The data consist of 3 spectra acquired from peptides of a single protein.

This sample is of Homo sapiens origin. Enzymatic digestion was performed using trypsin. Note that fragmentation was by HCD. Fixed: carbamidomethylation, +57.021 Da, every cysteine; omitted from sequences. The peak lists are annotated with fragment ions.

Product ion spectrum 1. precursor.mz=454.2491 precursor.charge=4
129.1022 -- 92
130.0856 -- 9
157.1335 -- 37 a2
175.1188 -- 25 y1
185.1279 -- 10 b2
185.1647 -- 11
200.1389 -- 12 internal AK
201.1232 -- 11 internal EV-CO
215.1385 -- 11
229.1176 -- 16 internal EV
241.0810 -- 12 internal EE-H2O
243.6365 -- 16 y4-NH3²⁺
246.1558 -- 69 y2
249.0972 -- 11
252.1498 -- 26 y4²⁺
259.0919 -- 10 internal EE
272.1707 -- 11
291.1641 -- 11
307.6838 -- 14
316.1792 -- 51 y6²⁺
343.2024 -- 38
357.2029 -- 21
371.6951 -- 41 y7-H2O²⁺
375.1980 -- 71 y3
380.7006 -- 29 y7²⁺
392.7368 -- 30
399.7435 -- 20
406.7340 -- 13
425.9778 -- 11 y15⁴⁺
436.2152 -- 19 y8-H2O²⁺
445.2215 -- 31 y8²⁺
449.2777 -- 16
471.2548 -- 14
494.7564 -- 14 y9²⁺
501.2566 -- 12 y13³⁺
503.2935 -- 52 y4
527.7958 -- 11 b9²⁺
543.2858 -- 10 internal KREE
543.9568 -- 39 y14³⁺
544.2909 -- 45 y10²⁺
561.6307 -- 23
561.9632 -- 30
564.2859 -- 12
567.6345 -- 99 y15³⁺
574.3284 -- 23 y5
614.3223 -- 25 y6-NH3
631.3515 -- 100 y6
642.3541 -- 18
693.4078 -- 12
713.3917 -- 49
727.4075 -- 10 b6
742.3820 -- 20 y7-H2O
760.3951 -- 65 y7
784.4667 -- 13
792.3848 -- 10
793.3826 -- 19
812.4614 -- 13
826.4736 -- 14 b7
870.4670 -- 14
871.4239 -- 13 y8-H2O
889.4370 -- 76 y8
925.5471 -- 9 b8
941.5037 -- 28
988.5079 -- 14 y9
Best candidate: LAKREEVVEEGAKEAR
How sure: 0.99
Not ruled out: none in contention

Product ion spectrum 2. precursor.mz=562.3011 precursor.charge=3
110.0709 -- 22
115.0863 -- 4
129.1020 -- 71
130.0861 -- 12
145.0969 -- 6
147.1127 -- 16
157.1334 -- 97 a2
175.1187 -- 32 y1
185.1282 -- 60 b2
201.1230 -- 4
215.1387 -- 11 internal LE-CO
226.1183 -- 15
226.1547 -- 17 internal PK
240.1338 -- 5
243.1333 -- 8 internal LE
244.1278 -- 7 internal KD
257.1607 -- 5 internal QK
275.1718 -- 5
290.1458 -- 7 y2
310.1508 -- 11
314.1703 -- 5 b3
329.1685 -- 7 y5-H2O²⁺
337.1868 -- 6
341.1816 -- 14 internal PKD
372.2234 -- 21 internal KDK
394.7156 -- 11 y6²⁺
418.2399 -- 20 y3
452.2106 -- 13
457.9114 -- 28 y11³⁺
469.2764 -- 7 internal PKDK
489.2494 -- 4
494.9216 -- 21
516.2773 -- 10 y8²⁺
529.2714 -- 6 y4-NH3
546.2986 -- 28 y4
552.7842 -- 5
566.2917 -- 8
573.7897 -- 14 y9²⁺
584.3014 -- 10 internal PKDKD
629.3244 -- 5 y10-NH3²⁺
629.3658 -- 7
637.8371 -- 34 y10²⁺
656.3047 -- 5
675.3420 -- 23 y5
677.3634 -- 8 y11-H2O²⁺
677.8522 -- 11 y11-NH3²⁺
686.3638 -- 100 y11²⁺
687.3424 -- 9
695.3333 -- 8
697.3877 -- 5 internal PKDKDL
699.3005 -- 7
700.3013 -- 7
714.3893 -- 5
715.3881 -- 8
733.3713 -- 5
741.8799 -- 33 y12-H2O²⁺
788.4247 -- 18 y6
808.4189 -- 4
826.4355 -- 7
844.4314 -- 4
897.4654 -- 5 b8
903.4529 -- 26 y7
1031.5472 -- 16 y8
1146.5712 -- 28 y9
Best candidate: ALEPKDKDLEQKDR
How sure: 0.99
Not ruled out: none in contention

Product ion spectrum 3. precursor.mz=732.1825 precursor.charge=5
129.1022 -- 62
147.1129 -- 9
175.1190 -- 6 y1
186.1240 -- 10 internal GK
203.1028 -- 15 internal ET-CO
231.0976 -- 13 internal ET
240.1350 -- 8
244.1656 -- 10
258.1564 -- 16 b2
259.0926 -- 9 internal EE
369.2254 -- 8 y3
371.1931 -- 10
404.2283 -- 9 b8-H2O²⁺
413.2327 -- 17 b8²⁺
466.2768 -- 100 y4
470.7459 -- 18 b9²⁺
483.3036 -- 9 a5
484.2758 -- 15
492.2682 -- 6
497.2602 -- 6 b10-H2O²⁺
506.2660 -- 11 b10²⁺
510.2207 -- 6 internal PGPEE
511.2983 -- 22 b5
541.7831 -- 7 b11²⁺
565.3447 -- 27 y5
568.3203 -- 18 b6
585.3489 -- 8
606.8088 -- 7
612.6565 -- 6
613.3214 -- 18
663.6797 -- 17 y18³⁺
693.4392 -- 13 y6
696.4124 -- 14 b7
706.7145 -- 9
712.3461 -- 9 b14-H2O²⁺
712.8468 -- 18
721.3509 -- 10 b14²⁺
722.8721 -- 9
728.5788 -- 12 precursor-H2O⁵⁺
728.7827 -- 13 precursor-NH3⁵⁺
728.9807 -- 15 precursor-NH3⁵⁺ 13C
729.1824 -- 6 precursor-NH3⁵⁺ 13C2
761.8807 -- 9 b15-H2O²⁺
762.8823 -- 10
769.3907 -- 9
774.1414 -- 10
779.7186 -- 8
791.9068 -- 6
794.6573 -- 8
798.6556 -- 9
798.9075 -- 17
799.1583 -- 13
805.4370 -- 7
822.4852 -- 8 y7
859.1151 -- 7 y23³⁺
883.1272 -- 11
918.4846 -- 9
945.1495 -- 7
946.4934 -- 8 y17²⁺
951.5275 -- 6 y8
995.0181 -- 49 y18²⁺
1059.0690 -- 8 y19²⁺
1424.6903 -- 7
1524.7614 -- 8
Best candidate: RTPGVGKEDAAEETVKPGPEEGTLEKEEKVPPPR
How sure: 0.99
Not ruled out: none in contention

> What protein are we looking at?
Microtubule-associated protein 1A (MAP1A, P78559).